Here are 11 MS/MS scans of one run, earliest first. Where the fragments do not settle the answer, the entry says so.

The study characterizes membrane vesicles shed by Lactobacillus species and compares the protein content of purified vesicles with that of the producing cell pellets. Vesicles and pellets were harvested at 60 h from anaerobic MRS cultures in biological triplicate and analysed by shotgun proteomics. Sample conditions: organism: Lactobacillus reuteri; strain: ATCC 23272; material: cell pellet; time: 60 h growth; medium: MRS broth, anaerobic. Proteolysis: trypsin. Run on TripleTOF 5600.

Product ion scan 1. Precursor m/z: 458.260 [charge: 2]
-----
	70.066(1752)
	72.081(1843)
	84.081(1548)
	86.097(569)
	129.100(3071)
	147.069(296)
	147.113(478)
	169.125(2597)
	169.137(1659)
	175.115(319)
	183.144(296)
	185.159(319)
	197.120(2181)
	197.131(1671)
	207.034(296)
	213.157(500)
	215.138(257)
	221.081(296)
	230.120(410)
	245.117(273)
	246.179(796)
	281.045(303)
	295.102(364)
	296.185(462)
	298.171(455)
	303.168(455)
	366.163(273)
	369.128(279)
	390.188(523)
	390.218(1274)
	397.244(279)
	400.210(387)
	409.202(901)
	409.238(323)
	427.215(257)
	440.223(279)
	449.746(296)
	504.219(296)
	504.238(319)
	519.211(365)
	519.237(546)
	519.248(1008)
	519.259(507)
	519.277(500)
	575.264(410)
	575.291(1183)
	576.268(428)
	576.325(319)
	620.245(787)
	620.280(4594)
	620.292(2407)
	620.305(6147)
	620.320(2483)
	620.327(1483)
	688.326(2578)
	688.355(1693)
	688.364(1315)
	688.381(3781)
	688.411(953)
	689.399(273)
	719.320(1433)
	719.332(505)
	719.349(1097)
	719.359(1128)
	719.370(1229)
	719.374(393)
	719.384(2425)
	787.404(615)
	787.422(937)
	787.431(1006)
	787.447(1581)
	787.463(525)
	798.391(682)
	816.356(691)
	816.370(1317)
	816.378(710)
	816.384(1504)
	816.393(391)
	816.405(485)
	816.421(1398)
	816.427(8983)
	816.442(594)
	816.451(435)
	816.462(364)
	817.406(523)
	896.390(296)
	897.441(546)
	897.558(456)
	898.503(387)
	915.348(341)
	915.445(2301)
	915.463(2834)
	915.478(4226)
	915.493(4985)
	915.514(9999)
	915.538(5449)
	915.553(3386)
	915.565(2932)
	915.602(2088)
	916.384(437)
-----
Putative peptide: KVLASQNR (0.90)
Chemical formula: C38H70N14O12
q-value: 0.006
Species: Limosilactobacillus reuteri
Peak identities:
915.538	parent
688.381	y6
72.081	immonium V
787.447	y7
84.081	immonium K-NH3
575.291	y5
86.097	immonium L/I
400.210	y3-NH3
175.115	y1
504.238	y4
449.746	parent-NH3++
Probable second peptide in the scan: VPVTESAGR, 2+, precursor 458.26. Ions: b2 197.131, b4 397.244, y5 519.259, y6 620.305, y7 719.370, y8 816.421

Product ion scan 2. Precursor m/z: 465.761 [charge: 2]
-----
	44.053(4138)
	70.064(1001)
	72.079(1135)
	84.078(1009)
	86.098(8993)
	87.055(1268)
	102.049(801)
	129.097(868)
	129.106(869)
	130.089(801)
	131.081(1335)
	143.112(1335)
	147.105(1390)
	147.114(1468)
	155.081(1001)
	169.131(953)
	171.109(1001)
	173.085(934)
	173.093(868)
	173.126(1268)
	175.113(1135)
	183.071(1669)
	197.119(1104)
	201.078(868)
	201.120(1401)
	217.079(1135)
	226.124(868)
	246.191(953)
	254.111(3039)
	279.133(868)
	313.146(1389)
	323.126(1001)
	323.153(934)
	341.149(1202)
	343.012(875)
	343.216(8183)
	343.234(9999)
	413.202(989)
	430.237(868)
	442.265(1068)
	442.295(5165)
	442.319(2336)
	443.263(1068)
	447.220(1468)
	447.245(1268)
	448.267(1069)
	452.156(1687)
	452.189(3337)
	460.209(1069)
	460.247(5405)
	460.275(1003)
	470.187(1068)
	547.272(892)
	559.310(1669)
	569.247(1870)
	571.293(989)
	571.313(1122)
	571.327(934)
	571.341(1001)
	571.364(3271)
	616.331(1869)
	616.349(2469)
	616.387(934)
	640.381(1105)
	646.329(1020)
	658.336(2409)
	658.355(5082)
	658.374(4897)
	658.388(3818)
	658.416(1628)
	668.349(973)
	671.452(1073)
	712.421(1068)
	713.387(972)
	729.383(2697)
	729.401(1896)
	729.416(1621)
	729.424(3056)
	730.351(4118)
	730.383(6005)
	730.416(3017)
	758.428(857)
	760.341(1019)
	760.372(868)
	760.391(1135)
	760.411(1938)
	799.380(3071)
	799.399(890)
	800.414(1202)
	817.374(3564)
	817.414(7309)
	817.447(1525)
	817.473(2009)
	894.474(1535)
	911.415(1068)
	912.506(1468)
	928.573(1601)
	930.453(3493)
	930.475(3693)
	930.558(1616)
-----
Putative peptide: ISNGVGVER (0.99)
Chemical formula: C38H67N13O14
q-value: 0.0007
Peak identities:
86.098	immonium L/I
817.414	y8
730.383	y7
460.247	y4
616.349	y6
559.310	y5
201.120	b2
87.055	immonium N
173.126	a2
800.414	y8-NH3
72.079	immonium V
175.113	y1
799.399	y8-H2O

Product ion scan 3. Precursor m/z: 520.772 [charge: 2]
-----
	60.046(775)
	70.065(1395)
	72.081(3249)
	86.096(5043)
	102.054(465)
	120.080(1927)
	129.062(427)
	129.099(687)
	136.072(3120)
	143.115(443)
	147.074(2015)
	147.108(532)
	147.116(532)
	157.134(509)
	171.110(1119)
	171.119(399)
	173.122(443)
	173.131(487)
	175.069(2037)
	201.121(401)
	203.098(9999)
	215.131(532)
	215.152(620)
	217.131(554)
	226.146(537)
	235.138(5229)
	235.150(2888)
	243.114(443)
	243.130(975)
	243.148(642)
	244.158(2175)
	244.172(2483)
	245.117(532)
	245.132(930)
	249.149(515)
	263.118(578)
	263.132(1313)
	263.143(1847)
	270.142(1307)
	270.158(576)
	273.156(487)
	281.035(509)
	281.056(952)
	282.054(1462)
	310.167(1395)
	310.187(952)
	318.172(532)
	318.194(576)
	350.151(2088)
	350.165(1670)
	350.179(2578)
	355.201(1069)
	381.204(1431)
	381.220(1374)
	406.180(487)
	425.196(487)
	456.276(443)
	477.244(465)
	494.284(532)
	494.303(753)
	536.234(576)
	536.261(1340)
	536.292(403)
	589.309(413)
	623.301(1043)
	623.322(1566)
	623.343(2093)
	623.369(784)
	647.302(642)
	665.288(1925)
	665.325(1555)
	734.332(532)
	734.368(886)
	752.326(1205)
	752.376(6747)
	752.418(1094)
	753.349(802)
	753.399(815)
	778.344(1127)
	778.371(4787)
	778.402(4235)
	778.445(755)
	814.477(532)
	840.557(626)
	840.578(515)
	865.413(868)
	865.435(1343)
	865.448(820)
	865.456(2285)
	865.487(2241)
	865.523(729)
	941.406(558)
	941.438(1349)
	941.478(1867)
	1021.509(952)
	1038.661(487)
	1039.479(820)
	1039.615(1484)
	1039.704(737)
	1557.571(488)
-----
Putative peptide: VYLEYEPK (0.99)
Chemical formula: C50H73N9O15
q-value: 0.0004
Species: Limosilactobacillus reuteri
Peak identities:
86.096	immonium L/I
778.402	y6
72.081	immonium V
235.150	a2
244.172	y2
941.478	y7
263.143	b2
665.325	y5
381.204	y6-NH3++
70.065	immonium P
355.201	y3-H2O
245.132	b2-H2O
647.302	y5-H2O
147.116	y1
102.054	immonium E
536.292	y4
Probable second peptide in the scan: SSLEEIAYK, 2+, precursor 520.27. Ions: y3 381.220, y4 494.303, y5 623.343, y7 865.487

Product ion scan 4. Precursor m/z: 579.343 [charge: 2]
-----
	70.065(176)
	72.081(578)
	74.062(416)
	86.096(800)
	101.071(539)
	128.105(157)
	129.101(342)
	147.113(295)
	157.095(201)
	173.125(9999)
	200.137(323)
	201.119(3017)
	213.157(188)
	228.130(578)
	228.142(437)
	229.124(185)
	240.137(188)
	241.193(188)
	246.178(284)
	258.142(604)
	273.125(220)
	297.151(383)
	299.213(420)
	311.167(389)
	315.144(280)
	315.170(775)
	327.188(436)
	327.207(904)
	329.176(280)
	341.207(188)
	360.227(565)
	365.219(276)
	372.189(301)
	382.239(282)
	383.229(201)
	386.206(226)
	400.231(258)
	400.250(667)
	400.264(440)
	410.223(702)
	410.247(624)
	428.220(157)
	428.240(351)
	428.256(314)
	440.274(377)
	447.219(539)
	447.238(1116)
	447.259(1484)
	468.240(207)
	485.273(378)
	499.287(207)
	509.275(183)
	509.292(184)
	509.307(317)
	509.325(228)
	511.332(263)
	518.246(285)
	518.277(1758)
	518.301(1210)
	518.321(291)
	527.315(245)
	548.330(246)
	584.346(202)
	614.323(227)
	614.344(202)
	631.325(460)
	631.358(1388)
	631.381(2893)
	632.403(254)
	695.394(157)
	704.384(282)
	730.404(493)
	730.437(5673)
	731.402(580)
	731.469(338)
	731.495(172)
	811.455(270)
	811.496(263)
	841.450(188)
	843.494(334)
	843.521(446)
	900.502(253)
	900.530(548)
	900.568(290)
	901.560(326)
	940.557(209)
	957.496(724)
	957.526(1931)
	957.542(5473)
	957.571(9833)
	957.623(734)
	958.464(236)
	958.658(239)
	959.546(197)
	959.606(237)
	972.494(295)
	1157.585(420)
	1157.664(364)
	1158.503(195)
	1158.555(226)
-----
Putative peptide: TVGGIVLASNVK (0.99)
Chemical formula: C51H92N14O16
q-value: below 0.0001
Species: Limosilactobacillus reuteri
Peak identities:
173.125	a2
957.571	y10
730.437	y7
201.119	b2
631.381	y6
447.259	y4
518.301	y5
327.207	int VGGI
86.096	immonium L/I
315.170	b4
400.250	a5
410.247	b5-H2O
258.142	b3
72.081	immonium V
360.227	y3
843.521	y8
74.062	a1
297.151	b4-H2O
129.101	y1-H2O
901.560	y9 13C
509.307	b6-H2O
428.256	b5
372.189	int ASNV
147.113	y1
900.568	y9
246.178	y2
527.315	b6
386.206	int LASN
940.557	y10-NH3
614.344	y6-NH3
157.095	int VG
240.137	b3-H2O
213.157	int IV

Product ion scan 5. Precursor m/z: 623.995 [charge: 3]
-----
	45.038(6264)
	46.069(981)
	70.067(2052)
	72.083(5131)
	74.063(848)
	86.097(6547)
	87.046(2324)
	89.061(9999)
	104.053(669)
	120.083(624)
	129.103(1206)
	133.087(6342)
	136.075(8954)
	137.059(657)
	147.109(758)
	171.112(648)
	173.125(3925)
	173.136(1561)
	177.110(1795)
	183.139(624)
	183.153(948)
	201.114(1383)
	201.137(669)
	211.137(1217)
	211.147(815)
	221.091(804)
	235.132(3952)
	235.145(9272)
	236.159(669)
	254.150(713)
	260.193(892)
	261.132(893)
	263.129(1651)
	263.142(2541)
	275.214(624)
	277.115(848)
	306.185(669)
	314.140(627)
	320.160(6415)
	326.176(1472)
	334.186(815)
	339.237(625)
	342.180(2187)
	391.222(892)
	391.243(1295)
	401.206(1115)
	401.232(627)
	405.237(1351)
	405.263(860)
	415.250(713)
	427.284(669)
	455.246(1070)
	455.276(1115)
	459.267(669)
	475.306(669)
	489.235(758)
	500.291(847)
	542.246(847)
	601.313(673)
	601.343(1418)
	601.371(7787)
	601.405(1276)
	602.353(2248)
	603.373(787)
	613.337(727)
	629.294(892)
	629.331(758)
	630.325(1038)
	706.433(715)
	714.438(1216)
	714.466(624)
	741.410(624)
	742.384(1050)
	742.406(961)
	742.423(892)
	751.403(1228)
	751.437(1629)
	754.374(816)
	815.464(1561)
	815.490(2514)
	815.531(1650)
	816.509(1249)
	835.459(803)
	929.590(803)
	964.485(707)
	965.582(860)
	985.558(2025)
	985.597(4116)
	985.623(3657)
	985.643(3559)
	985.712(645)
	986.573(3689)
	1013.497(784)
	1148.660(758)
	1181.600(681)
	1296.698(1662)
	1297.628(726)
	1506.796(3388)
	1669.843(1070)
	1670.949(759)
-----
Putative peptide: SLYPLDTDTIFESLKK (0.50) or SLYPLDTDTIFESIKK (0.50)
These differ only by I and L, which have the same mass.
Peak identities, taking the likeliest candidate:
136.075	immonium Y
86.097	immonium L/I
173.125	a2
1506.796	y13
70.067	immonium P
1296.698	y11
751.437	y6
129.103	y1-H2O
1669.843	y14
965.582	y8
74.063	y1++
835.459	y14++
147.109	y1
1181.600	y10
475.306	y4
120.083	immonium F
275.214	y2
Probable second peptide in the scan: VYGLTIPLMLK, 2+, precursor 624.37. Ions: y2 260.193, b2 263.142, b3 320.160, y3 391.243, y5 601.371, y6 714.466, y9 985.623

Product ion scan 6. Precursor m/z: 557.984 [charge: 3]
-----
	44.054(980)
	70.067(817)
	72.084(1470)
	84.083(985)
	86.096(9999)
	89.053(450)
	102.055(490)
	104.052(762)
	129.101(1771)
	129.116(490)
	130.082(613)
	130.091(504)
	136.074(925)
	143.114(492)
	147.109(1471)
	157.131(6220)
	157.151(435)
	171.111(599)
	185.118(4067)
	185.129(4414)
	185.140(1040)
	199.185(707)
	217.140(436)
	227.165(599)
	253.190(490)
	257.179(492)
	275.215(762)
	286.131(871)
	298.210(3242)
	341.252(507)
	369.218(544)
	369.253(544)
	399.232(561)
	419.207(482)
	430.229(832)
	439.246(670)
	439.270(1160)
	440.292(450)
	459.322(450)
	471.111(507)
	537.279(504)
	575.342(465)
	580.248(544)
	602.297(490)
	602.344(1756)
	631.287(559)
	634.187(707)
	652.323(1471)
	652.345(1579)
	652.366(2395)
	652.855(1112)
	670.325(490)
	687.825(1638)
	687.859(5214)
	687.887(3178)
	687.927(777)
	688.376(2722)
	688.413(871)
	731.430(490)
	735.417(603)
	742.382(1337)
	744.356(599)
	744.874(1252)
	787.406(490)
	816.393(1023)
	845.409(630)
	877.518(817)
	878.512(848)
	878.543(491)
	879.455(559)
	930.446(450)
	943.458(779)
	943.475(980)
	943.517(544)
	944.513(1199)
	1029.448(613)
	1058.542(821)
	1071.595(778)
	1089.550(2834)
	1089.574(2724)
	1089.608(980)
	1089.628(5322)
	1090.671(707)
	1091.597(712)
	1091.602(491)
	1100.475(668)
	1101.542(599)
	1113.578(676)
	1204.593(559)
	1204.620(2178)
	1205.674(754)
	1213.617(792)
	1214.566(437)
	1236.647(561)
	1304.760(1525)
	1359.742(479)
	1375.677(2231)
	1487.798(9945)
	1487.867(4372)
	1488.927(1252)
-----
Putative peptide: ALLAVDPDFRDALKK (0.99)
Chemical formula: C76H126N20O22
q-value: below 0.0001
Species: Limosilactobacillus reuteri
Peak identities:
86.096	immonium L/I
1487.798	y13
157.131	a2
687.859	y12++
185.129	b2
298.210	b3
1204.620	y10
129.101	y1-H2O
652.345	y11++
147.109	y1
72.084	immonium V
439.270	y7++
652.855	y11++ 13C
84.083	immonium K-NH3
1089.608	y9
878.512	y7 13C
70.067	immonium P
877.518	y7
1213.617	b11
1071.595	y9-H2O
275.215	y2
130.082	y1-NH3
735.417	y13-H2O++
631.287	int PDFRD
369.253	b4
341.252	a4
129.116	immonium R
419.207	int DFR
459.322	y4

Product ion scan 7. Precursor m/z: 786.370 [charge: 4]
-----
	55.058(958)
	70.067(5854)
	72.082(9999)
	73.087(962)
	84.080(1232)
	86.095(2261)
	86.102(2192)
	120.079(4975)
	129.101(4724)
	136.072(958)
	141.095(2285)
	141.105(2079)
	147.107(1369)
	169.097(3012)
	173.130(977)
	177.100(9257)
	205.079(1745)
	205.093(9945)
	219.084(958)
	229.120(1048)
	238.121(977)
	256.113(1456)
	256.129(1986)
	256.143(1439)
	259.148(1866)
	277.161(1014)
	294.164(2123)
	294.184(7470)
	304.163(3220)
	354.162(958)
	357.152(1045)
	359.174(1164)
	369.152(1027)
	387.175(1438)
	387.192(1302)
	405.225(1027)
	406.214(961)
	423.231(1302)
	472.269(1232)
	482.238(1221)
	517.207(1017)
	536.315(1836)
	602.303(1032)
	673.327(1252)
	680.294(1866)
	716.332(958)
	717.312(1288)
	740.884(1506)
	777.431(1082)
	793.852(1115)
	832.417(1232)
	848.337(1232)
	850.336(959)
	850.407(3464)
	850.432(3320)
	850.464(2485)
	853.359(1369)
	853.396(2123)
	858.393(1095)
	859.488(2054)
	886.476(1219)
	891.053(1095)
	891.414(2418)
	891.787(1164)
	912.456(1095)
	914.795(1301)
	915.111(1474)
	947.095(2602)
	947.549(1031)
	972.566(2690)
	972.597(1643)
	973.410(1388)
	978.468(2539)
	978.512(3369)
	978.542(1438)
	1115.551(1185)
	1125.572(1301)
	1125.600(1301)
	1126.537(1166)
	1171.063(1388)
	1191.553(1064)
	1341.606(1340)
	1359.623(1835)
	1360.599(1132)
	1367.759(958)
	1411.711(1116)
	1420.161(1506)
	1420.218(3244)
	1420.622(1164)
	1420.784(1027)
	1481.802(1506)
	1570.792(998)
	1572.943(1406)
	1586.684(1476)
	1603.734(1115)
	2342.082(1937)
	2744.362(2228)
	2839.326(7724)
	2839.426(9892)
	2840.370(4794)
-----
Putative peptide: GFVPASMITDHYVEDLNQFKGQELEFK (0.99)
Chemical formula: C143H212N34O44S
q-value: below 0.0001
Species: Limosilactobacillus reuteri
Peak identities:
72.082	immonium V
205.093	b2
177.100	a2
2839.326	y24
294.184	y2
70.067	immonium P
120.079	immonium F
2840.370	y24 13C
129.101	y1-H2O
978.512	y8
850.432	y7
304.163	b3
169.097	int PA
947.095	y24+++
86.095	immonium L/I
256.129	int PAS
536.315	y4
740.884	y12++
1420.161	y24++
147.107	y1
423.231	y3
914.795	y23+++
1125.600	y9
84.080	immonium K-NH3
472.269	b5
832.417	y7-H2O
886.476	b9-H2O
1360.599	b24++
1411.711	y24-NH3++
891.053	y22+++
912.456	y15++
229.120	int VE
405.225	y3-H2O
517.207	int TDHY
277.161	y2-NH3
238.121	int PAS-H2O
73.087	immonium V 13C
136.072	immonium Y

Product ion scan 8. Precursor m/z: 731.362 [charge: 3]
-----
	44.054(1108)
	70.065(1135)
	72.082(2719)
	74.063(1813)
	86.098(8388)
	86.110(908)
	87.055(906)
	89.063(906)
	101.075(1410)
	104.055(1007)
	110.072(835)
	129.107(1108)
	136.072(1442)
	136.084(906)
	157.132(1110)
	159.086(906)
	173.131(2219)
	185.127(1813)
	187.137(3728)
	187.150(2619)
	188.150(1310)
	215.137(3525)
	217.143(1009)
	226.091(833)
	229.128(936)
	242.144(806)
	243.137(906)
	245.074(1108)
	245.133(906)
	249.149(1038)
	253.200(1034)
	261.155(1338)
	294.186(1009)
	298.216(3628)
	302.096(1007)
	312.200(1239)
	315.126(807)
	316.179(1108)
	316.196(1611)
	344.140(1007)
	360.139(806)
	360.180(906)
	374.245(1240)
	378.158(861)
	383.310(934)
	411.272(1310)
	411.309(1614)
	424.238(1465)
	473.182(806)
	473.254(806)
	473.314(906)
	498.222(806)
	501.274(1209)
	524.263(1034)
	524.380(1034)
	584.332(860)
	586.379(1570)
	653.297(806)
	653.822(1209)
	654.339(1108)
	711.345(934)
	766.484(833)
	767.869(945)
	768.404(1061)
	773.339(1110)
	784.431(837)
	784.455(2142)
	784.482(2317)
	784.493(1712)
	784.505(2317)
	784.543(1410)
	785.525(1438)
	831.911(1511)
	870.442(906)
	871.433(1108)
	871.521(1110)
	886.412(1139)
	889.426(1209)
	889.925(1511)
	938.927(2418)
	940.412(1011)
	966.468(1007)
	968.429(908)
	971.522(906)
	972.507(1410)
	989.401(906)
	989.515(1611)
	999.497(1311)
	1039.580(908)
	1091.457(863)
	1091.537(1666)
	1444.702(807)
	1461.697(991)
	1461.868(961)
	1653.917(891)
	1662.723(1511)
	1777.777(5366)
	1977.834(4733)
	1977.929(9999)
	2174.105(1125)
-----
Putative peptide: TITVDELDVDEDRVTMNAR (0.90)
Chemical formula: C89H150N26O36S
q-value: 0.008
Species: Limosilactobacillus reuteri
Peak identities:
1977.929	y17
86.098	immonium L/I
1777.777	y15
215.137	b2
72.082	immonium V
187.150	a2
938.927	y16++
74.063	a1
1091.537	y9
831.911	y14++
889.925	y15++ 13C
1662.723	y14
424.238	y7++
889.426	y15++
316.179	b3
104.055	immonium M
344.140	int VDE
229.128	y2-NH3
87.055	immonium N
473.182	int DELD
653.297	y11++

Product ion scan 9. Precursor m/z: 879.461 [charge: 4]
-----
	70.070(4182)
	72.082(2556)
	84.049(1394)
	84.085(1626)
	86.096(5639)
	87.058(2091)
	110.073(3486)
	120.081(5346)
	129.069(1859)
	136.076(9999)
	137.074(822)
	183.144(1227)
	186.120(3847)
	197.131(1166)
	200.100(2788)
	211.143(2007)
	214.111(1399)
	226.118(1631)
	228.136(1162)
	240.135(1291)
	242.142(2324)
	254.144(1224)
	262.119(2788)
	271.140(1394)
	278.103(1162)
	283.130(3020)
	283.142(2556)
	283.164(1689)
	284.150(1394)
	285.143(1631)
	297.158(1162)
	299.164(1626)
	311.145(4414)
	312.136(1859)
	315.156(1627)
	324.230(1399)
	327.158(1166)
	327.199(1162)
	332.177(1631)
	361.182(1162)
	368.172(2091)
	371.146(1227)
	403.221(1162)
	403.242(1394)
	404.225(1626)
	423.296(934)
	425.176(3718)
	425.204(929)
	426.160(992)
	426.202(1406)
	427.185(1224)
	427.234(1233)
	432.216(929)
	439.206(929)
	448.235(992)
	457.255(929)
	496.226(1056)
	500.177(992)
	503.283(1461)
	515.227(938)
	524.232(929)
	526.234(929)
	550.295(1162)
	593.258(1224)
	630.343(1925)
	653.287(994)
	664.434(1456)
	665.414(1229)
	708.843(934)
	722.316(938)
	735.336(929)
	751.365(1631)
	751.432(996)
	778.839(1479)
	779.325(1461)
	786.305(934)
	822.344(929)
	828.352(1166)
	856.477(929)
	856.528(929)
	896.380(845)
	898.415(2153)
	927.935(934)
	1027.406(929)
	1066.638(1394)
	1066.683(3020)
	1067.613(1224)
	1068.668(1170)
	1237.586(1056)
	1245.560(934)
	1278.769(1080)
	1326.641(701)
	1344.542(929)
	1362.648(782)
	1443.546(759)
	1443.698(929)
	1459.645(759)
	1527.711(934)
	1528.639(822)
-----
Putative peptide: YFNVAGAAPDGTIGEDHGPETHLVPIILQVAQGK (0.60) or something else (0.40)
Peak identities:
136.076	immonium Y
86.096	immonium L/I
120.081	immonium F
311.145	b2
186.120	y2-H2O
425.176	b3
110.073	immonium H
1066.683	y10
200.100	int AGA
72.082	immonium V
283.142	a2
630.343	y6
332.177	y3
315.156	y3-NH3
299.164	int QVA
664.434	int PIILQV
271.140	int AGAA
371.146	int PDGT
361.182	int FNV
403.221	y4
1278.769	y12
432.216	int FNVA
524.232	b4
856.528	y8

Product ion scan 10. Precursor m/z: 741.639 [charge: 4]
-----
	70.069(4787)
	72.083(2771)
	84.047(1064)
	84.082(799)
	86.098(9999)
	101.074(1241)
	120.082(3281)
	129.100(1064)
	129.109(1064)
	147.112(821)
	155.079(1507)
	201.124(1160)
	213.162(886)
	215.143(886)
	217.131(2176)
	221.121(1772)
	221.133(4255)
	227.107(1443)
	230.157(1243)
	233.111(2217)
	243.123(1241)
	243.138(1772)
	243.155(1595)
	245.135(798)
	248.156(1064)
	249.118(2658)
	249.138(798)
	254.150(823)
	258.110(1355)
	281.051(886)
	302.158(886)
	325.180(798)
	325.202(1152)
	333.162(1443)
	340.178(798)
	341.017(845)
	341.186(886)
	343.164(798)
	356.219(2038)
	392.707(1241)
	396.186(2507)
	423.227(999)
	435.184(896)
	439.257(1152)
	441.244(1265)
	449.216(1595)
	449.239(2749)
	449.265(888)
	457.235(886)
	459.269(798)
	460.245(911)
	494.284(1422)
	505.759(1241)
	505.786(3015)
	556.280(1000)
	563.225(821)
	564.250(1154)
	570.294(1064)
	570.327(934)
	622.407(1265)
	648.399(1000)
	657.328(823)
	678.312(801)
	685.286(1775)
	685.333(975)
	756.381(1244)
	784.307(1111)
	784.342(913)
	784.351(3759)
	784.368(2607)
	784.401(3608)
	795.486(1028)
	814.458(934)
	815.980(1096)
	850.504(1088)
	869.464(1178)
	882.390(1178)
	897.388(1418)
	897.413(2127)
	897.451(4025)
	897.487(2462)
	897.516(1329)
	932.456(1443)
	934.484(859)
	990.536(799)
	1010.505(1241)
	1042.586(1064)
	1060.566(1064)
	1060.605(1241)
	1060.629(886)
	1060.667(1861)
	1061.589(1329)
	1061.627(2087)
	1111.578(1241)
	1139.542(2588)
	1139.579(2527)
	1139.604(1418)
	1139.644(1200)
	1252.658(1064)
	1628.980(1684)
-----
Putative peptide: TFFANPFGPVQEPELTKPIIDKVFTK (0.90)
Chemical formula: C142H215N31O38
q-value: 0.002
Species: Limosilactobacillus reuteri
Peak identities:
86.098	immonium L/I
221.133	a2
120.082	immonium F
72.083	immonium V
249.118	b2
396.186	b3
1628.980	y14
449.216	b4-H2O
494.284	y4
1061.589	y19-NH3++
622.407	y5
230.157	y2-H2O
882.390	b8
564.250	b5-NH3
850.504	y7
129.100	y1-H2O
248.156	y2
1042.586	y9-H2O
1060.629	y9
934.484	y16-H2O++
254.150	int GPV
147.112	y1
678.312	b6
84.082	immonium K-NH3
325.180	int PVQ
340.178	int PEL

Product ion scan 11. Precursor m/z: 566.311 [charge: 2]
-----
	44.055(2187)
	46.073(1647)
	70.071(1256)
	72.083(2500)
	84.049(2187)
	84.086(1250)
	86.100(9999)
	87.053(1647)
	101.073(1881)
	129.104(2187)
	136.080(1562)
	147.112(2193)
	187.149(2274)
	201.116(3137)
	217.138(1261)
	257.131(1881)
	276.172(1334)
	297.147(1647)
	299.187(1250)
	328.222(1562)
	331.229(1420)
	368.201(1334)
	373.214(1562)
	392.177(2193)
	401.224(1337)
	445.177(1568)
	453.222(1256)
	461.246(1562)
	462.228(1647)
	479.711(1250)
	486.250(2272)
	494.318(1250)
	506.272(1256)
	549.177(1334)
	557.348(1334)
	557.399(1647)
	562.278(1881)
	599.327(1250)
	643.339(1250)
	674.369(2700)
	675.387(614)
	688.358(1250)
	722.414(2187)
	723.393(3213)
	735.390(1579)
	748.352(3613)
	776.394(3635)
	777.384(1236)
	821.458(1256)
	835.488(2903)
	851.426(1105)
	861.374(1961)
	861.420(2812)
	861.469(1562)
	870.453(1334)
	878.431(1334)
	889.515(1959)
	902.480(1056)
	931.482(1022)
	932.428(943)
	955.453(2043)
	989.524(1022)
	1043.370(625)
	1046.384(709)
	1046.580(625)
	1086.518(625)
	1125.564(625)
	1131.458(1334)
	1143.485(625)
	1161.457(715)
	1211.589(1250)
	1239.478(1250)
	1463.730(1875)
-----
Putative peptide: AANVTLTGQEK (0.90)
Chemical formula: C47H82N14O18
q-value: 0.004
Species: Limosilactobacillus reuteri
Peak identities:
776.394	y7
72.083	immonium V
486.250	y9-H2O++
147.112	y1
129.104	y1-H2O
101.073	immonium Q
257.131	b3
562.278	y5
87.053	immonium N
461.246	y4
777.384	y7 13C
989.524	y9
675.387	y6